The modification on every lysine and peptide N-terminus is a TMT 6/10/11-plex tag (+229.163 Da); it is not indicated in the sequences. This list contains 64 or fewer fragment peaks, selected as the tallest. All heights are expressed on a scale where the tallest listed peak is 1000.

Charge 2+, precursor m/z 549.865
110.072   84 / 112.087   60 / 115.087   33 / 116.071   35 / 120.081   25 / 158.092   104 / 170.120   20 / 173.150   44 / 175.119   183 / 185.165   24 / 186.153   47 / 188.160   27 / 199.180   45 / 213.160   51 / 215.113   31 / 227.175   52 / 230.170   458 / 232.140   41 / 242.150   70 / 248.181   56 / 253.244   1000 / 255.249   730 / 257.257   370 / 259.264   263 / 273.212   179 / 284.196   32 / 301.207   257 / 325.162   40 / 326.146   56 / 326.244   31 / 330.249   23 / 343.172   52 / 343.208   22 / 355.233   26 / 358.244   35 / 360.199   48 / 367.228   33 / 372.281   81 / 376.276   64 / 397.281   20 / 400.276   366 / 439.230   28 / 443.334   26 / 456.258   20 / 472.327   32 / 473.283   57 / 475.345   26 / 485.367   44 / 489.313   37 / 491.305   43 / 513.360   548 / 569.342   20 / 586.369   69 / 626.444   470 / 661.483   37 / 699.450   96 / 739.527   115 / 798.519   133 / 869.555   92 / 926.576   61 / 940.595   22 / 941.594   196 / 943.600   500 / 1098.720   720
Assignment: AVILLQGR (0.99)
Modifications: only the fixed ones
Formula: C47[13C]4H92N13[15N]O12
Matched intensity: 49%
Backbone bonds with an ion: 7 of 7
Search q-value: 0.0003
Order not fixed by the main ion series: none
Peak identities: 112.087 = R-NH3 immonium, 158.092 = y1-NH3, 175.119 = y1, 215.113 = y2-NH3, 230.170 = whole tag, 232.140 = y2, 273.212 = a1, 301.207 = b1, 326.244 = int VIL, 343.172 = y3-NH3, 355.233 = int LLQ, 360.199 = y3, 372.281 = a2, 400.276 = b2, 456.258 = y4-NH3, 473.283 = y4, 485.367 = a3, 513.360 = b3, 569.342 = y5-NH3, 586.369 = y5, 626.444 = b4, 699.450 = y6, 739.527 = b5, 798.519 = y7, 1098.720 = parent

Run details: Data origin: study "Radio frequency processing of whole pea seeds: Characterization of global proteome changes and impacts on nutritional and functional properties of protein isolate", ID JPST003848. Species of origin: Lathyrus oleraceus subsp. oleraceus. The protein sample was treated with trypsin for digestion. Instrument: Q Exactive.